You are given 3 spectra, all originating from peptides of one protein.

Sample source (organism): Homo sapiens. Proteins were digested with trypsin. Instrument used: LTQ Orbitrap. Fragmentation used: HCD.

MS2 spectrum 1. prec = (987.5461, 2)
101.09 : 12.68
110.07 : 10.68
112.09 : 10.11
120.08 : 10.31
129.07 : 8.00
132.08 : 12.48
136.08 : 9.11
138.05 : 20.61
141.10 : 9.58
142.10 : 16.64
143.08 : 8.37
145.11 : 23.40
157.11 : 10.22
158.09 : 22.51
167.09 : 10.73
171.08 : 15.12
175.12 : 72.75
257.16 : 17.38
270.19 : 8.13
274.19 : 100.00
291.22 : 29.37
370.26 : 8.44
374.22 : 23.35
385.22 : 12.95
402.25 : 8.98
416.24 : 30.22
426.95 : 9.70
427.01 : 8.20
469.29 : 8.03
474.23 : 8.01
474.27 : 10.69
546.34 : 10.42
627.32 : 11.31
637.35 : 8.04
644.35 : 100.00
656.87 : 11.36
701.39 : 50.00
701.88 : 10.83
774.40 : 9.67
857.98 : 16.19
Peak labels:
175.12 → y1 +R
274.19 → y2 +V
474.27 → y4 +AE
701.39 → y6 +QV
857.98 → y13(2+)
416.24 → b2 +[iTRAQ4plex]-DR
644.35 → b4 +LD
637.35 → b8(2+)
157.11 → y1-H2O
158.09 → y1-NH3
257.16 → y2-NH3
385.22 → y3-H2O
656.87 → y10-H2O(2+)
627.32 → b4-NH3
270.19 → internal RL
402.25 → internal K[iTRAQ4plex]E
112.09 → immonium R-NH3
145.11 → cleaved tag
Best candidate: [iTRAQ4plex]-DRLDEVK[iTRAQ4plex]EQVAEVR
Probability correct: 0.99

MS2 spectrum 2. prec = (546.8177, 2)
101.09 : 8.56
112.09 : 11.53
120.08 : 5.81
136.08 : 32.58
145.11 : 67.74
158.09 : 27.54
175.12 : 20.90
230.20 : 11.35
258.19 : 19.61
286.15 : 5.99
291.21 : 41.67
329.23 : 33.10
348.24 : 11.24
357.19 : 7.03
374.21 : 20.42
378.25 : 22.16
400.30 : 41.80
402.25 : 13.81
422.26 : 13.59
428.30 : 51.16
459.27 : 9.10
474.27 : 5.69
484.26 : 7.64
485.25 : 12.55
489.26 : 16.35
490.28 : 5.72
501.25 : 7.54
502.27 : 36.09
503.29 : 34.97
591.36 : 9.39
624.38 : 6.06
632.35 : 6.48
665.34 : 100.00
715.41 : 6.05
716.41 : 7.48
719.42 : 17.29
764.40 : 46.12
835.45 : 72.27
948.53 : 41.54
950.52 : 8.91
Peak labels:
175.12 → y1 +R
374.21 → y4 +AGA
502.27 → y5 +Q
665.34 → y6 +Y
764.40 → y7 +V
835.45 → y8 +A
258.19 → b1 +[iTRAQ4plex]-L
329.23 → b2 +A
428.30 → b3 +V
591.36 → b4 +Y
719.42 → b5 +Q
158.09 → y1-NH3
286.15 → y3-NH3
357.19 → y4-NH3
485.25 → y5-NH3
230.20 → a1
400.30 → a3
112.09 → immonium R-NH3
136.08 → immonium Y
145.11 → cleaved tag
Best candidate: [iTRAQ4plex]-LAVYQAGAR
Probability correct: 0.99

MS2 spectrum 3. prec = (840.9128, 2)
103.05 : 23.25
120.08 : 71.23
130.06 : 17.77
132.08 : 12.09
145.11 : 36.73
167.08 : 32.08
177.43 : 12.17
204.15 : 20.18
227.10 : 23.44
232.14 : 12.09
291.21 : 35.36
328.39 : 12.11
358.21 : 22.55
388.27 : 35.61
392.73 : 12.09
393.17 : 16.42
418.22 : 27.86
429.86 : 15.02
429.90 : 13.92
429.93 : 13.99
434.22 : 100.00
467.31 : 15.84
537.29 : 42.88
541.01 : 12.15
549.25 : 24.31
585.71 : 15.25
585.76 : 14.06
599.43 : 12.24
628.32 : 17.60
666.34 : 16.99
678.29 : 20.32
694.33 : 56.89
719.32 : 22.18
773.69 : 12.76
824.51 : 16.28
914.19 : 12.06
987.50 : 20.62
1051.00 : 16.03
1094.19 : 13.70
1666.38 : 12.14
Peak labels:
434.22 → y3 +MQR
549.25 → y4 +D
678.29 → y5 +E
987.50 → y8 +PLV
232.14 → b1 +[iTRAQ4plex]-S
418.22 → b2 +W
694.33 → b4 +FE
204.15 → a1
537.29 → a3
666.34 → a4
227.10 → internal EP
120.08 → immonium F
145.11 → cleaved tag
Best candidate: [iTRAQ4plex]-SWFEPLVEDMQR
Probability correct: 0.99

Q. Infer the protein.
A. Apolipoprotein E (APOE, P02649).

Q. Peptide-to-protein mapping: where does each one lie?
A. LAVYQAGAR (177-185), DRLDEVKEQVAEVR (245-258), SWFEPLVEDMQR (281-292).

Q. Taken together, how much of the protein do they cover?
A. Sequence coverage is 11% (35 of 317 residues).